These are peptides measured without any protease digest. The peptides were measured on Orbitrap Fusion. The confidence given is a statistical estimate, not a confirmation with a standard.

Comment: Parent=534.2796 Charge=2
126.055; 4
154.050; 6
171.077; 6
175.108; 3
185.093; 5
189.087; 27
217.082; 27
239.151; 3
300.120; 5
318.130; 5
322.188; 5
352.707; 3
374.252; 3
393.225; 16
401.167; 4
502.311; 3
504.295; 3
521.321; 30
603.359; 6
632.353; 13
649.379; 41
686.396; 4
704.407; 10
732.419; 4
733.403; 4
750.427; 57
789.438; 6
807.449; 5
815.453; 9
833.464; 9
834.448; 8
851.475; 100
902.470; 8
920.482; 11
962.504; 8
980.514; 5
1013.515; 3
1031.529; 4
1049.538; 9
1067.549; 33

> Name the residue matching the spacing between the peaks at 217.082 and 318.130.
A difference of 101.048 is observed; it matches threonine (T), residue mass 101.048.

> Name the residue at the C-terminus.
Phenylalanine [F].

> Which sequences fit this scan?
SETTQKARF
Chance of being right: 0.99
Competing matches: none close

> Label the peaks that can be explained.
189.087 = a2, 217.082 = b2, 300.120 = b3-H2O, 318.130 = b3, 322.188 = y2, 393.225 = y3, 401.167 = b4-H2O, 504.295 = y4-NH3, 521.321 = y4, 632.353 = y5-NH3, 649.379 = y5, 732.419 = y6-H2O, 733.403 = y6-NH3, 750.427 = y6, 833.464 = y7-H2O, 834.448 = y7-NH3, 851.475 = y7, 902.470 = b8, 962.504 = y8-H2O, 980.514 = y8, 1067.549 = parent

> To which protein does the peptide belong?
Peroxisomal biogenesis factor 19 (PEX19, P40855), residues 240 to 248.

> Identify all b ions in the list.
b2, b3 and b8.

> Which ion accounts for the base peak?
The peak at m/z 851.475 is assigned to y7, which represents the last 7 residues (TTQKARF), charge 1+.

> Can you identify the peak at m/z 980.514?
m/z 980.514 = y8; the last 8 residues (ETTQKARF), charge 1+.